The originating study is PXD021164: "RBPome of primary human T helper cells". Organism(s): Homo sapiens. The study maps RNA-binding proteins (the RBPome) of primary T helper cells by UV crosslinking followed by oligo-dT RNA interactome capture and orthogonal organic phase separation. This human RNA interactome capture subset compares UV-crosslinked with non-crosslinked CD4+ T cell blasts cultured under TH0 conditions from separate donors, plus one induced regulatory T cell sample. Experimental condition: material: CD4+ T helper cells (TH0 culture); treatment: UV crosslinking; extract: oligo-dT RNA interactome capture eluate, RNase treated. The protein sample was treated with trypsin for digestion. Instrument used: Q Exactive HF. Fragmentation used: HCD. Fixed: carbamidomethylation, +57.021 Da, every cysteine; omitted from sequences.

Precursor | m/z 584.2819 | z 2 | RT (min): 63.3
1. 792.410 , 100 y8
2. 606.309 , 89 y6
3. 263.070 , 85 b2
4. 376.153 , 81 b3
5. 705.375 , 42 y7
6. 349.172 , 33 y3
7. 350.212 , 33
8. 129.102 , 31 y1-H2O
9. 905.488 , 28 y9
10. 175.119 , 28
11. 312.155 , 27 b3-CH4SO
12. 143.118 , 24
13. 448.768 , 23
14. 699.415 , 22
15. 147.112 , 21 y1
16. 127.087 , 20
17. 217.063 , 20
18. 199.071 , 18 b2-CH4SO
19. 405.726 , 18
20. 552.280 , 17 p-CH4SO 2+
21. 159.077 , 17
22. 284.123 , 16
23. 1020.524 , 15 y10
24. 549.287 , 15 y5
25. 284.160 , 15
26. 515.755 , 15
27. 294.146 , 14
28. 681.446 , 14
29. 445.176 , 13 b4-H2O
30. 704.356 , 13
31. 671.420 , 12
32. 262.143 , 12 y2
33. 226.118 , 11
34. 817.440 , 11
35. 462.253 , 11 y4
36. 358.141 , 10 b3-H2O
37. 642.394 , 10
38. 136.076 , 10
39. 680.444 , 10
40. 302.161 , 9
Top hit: M[Oxidation]DLSVGSLSDK (0.99)
Chemical formula: C47H82N12O20S
Explained intensity: 64%
Backbone bonds with an ion: 10 of 10
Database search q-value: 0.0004
From protein: Trinucleotide repeat-containing gene 6B protein (TNRC6B, Q9UPQ9)
Taxon: Homo sapiens